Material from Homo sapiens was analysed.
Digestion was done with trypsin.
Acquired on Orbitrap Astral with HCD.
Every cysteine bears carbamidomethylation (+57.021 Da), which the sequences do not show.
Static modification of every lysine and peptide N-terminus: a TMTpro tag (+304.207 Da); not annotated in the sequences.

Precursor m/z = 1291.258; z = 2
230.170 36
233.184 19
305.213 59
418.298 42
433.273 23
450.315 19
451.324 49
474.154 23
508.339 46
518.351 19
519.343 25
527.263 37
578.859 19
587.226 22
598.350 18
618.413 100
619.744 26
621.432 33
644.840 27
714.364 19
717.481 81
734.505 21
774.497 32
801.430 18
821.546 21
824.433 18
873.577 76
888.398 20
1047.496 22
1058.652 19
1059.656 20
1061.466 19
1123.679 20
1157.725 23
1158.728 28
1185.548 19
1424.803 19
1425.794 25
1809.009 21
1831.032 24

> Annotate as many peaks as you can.
305.213: cleaved tag
418.298: b1
451.324: y1
508.339: y2
519.343: b2
618.413: b3
621.432: y3
717.481: b4
734.505: y4
774.497: b5
821.546: y5
873.577: b6
1058.652: b8
1059.656: b8 isotope
1157.725: b9
1158.728: b9 isotope
1424.803: y11

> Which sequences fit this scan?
{"ITVVGVGQVGMACAISILGK": "99%"}

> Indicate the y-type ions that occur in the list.
y1, y2, y3, y4, y5 and y11.

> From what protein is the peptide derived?
L-lactate dehydrogenase B chain (LDHB, P07195), residues 24 to 43.

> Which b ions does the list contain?
b1, b2, b3, b4, b5, b6, b8 and b9.